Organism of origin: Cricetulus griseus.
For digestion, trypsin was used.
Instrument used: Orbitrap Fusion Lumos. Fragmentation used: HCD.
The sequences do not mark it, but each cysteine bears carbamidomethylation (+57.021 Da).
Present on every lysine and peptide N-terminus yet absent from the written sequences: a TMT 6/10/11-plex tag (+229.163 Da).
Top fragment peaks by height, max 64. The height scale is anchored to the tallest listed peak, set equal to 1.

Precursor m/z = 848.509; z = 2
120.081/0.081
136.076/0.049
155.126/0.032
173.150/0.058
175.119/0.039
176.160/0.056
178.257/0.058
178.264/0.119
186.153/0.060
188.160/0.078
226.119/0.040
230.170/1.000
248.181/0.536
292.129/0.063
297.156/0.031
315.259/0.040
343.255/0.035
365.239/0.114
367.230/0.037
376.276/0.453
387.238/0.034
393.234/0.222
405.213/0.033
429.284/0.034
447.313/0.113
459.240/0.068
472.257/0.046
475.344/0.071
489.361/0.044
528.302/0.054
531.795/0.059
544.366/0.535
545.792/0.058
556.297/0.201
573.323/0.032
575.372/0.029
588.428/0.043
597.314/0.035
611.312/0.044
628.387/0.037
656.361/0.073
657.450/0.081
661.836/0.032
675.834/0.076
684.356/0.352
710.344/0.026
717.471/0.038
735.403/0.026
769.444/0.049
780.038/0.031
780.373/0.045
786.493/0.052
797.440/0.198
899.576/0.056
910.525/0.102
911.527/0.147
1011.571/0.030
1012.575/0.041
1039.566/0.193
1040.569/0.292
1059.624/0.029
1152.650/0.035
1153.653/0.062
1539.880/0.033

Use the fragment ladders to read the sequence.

The precursor at m/z 848.509 with charge 2+ has a neutral mass of 1695.003 Da.

With water plus a proton (19.018) as the starting point, the y ladder from the C-terminus reads:
y1 376.276: +357.258 = K(+229.16)
y2 447.313: +71.037 = A
y3 544.366: +97.053 = P
y4 657.450: +113.084 = L/I
y5 786.493: +129.043 = E
y6 899.576: +113.083 = L/I
The last y ion falls 796.43 short of MH+, which corresponds to a stretch that the mass alone does not identify

b ladder, starting at 1.007 for a proton, read from the N-terminus:
b1 393.234: +392.227 = Y with the terminal +229.16
b2 556.297: +163.063 = Y
b3 684.356: +128.059 = Q
b4 797.440: +113.084 = L/I
b5 910.525: +113.085 = L/I
b6 1039.566: +129.041 = E
b7 1152.650: +113.084 = L/I
From the final b ion to the whole peptide (MH+ minus water): 525.35 = a stretch that the mass alone does not identify

The matched peptide is YYQIIEIPAK, calculated mass 1695.001 Da. These steps cannot tell L from I.

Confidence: very strong
Fragment ions: 136.076 imm Y | 230.170 intact tag | 292.129 int(YQ) | 365.239 a1 | 376.276 y1 | 393.234 b1 | 405.213 int(YQI) | 447.313 y2 | 528.302 a2 | 544.366 y3 | 556.297 b2 | 656.361 a3 | 657.450 y4 | 684.356 b3 | 769.444 a4 | 786.493 y5 | 797.440 b4 | 899.576 y6 | 910.525 b5 | 1011.571 a6 | 1039.566 b6 | 1152.650 b7